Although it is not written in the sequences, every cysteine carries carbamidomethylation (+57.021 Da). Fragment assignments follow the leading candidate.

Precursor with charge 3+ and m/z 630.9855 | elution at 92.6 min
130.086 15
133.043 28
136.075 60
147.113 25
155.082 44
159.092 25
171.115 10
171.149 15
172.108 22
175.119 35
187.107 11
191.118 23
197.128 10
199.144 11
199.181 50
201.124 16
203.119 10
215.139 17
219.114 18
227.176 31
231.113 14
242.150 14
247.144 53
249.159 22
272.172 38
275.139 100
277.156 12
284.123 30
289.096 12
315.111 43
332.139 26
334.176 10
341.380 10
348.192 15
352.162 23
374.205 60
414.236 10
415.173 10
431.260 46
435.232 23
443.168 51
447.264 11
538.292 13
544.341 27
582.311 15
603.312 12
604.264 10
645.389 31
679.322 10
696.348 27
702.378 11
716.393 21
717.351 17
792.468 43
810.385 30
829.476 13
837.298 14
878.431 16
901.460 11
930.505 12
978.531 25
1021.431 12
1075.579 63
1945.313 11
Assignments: [(147.11, "y_1+"), (431.26, "y_4+"), (544.34, "y_5+"), (645.39, "y_6+"), (792.47, "y_7+"), (978.53, "y_9+"), (1075.58, "y_10+"), (538.29, "y_10++"), (275.14, "b_2+"), (374.21, "b_3+"), (130.09, "y_1-NH3+"), (414.24, "y_4-NH3+"), (247.14, "a_2+"), (284.12, "internal PGE"), (315.11, "internal PGC"), (443.17, "internal PGCQ"), (133.04, "immonium C(cam)")]
Assignment: [+26.0157]-TFVPGCQPGEFTLGNIK, 85%
Precursor mass error: +0.1 ppm | Matched intensity: 43% | Source protein: Neutrophil gelatinase-associated lipocalin (LCN2, P80188) | Residues: 102-118 | Stretches of unproven order: T1-F2, P4-Q7, G9-E10, G14-I16

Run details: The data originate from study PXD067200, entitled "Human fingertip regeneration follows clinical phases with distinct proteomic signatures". Sample: Homo sapiens. Experimental condition: material: wound fluid; clinical group: fingertip amputation wound; treatment: silicone finger cap. The digest was prepared with trypsin. Acquired on Q Exactive HF.